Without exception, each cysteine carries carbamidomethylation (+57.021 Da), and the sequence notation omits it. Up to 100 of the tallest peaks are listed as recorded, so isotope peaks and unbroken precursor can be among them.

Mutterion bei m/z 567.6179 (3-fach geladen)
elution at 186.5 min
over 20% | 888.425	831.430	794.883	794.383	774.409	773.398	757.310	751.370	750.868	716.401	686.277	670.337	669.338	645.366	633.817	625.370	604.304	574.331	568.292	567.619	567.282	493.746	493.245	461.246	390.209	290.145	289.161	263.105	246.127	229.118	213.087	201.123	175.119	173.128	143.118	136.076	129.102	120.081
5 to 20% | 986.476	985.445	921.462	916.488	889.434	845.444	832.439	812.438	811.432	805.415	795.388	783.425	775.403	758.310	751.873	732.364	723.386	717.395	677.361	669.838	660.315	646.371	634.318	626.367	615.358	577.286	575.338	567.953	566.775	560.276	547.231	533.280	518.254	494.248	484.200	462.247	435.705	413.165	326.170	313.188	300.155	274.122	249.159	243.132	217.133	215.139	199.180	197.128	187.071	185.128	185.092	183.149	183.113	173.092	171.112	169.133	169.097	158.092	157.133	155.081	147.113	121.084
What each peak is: 158.092 y1-NH3; 175.119 y1; 246.127 a2; 274.122 b2; 289.161 y3; 300.155 int(AID); 326.170 int(LPD); 390.209 y4; 413.165 int(PDAE); 461.246 y5; 462.247 y5 M+1; 484.200 int(PDAEA); 574.331 y6; 575.338 y6 M+1; 645.366 y7; 646.371 y7 M+1; 686.277 b6; 716.401 y8; 757.310 b7; 758.310 b7 M+1; 831.430 y9; 832.439 y9 M+1
Suggested sequence: CLPDAEAIDAALATGGR (90%)
PTMs: only the fixed ones | Formula: C70H117N21O26S | Error: +7.0 ppm | Matched intensity: 26% | Bond coverage: 11 of 16 | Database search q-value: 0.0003 | Observed mass: 1699.832 Da | Order taken from the database: C1-L2, P3-E6

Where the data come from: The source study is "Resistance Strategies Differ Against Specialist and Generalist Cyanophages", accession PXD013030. Experimental condition: organism: Synechococcus; treatment: uninfected. The proteins had been digested by trypsin. Acquisition: HCD on Q Exactive.